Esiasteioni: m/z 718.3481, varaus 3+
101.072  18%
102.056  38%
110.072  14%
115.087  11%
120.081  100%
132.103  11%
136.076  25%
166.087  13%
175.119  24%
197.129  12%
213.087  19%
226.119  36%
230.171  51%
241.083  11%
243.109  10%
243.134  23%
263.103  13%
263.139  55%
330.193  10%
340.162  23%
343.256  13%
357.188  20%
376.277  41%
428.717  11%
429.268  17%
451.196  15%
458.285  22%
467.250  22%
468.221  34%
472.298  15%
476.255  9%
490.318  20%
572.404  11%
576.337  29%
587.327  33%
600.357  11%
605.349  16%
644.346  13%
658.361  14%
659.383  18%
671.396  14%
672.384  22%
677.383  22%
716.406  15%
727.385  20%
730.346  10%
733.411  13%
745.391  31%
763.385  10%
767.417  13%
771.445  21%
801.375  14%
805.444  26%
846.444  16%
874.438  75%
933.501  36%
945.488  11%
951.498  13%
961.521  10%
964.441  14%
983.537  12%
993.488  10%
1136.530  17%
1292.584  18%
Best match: (tmt)-LEDGTEFDSSLPQNQPF (firm)
Theoretical neutral mass: 2152.0163 Da
Share of listed intensity explained: 44%
Bonds covered: 10 of 16
Observed mass: 2152.022 Da
Cleavage: one end was not made by the enzyme
Identified fragments: immonium Q 101.072 | immonium E 102.056 | immonium F 120.081 | y1 166.087 | cleaved tag 230.171 | y2 263.139 | internal-PQN 340.162 | b1 343.256 | internal-PQNQ 468.221 | b2 472.298 | b3 587.327 | b4 644.346 | b5-H2O 727.385 | y6 730.346 | b5 745.391 | a6 846.444 | b6 874.438 | b8 1136.530 | b10-H2O 1292.584

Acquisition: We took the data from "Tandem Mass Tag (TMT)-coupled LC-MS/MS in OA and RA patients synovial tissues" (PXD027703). Sampled organism(s): Homo sapiens. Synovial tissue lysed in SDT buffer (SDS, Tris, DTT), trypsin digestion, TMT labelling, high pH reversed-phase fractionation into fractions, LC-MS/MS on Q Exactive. Conditions of this sample: run type: fraction series; material: synovial tissue; mixed groups: rheumatoid arthritis pools and osteoarthritis pools; extract: high pH reversed-phase peptide fraction. Proteins were proteolysed with trypsin. Setup: Q Exactive, HCD.